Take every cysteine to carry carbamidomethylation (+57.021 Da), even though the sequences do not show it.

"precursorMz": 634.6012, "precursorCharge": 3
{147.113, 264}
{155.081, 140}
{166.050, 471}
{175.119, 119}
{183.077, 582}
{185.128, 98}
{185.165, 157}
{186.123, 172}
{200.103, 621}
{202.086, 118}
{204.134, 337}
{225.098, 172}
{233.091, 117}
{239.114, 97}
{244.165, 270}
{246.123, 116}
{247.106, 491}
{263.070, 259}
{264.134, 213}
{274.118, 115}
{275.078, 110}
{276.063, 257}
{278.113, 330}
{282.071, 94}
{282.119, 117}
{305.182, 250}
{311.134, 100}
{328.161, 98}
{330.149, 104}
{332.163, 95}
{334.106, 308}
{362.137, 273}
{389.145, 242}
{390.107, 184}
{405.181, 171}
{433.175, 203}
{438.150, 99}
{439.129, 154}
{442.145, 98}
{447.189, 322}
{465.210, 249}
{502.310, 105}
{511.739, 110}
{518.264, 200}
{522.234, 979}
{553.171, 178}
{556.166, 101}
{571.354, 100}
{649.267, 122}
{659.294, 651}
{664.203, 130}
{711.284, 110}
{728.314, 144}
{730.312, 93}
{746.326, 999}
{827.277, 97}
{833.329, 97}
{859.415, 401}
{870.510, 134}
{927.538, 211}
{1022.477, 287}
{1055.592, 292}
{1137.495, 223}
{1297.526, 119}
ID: AQQYNCDYLSHGCTGK
Chance of being right: 99%
PTMs: only the fixed ones
Molecular formula: C78H116N24O28S2
Share of listed intensity explained: 57%
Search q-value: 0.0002
Protein: Argininosuccinate synthase (MMYC01_202371, A0A175W9J8)
Protein positions: 105-120
Neutral mass: 1900.782 Da
Termini: one end was not made by the enzyme
Order not fixed by the main ion series: A1-Q2, Y4-N5
Marked peaks:
{147.113, 264} (y1)
{155.081, 140} (n/a)
{166.050, 471} (n/a)
{175.119, 119} (n/a)
{183.077, 582} (b2-NH3)
{185.128, 98} (n/a)
{185.165, 157} (n/a)
{186.123, 172} (y2-H2O)
{200.103, 621} (b2)
{202.086, 118} (n/a)
{204.134, 337} (y2)
{225.098, 172} (internal SH)
{233.091, 117} (n/a)
{239.114, 97} (n/a)
{244.165, 270} (n/a)
{246.123, 116} (n/a)
{247.106, 491} (n/a)
{263.070, 259} (n/a)
{264.134, 213} (n/a)
{274.118, 115} (n/a)
{275.078, 110} (internal NC)
{276.063, 257} (internal CD)
{278.113, 330} (internal YN)
{282.071, 94} (n/a)
{282.119, 117} (internal SHG)
{305.182, 250} (y3)
{311.134, 100} (b3-NH3)
{328.161, 98} (b3)
{330.149, 104} (y6++)
{332.163, 95} (n/a)
{334.106, 308} (n/a)
{362.137, 273} (n/a)
{389.145, 242} (n/a)
{390.107, 184} (internal NCD)
{405.181, 171} (n/a)
{433.175, 203} (n/a)
{438.150, 99} (n/a)
{439.129, 154} (internal CDY)
{442.145, 98} (n/a)
{447.189, 322} (n/a)
{465.210, 249} (y4)
{502.310, 105} (n/a)
{511.739, 110} (y9++)
{518.264, 200} (n/a)
{522.234, 979} (y5)
{553.171, 178} (internal YNCD)
{556.166, 101} (n/a)
{571.354, 100} (n/a)
{649.267, 122} (y11++)
{659.294, 651} (y6)
{664.203, 130} (n/a)
{711.284, 110} (n/a)
{728.314, 144} (y7-H2O)
{730.312, 93} (n/a)
{746.326, 999} (y7)
{827.277, 97} (n/a)
{833.329, 97} (n/a)
{859.415, 401} (y8)
{870.510, 134} (n/a)
{927.538, 211} (n/a)
{1022.477, 287} (y9)
{1055.592, 292} (n/a)
{1137.495, 223} (y10)
{1297.526, 119} (y11)

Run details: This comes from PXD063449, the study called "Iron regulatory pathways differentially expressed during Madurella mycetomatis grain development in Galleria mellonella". Sample origin: Madurella mycetomatis. Sample conditions: strain: MM55; material: mycelia; treatment: iron limitation; time: 7 days; medium: iron-deplete yeast nitrogen base with glucose and glutamine, pH 6.5; extract: SDS lysate, FASP tryptic digest. Proteins were digested with trypsin. Acquisition: HCD on Q Exactive.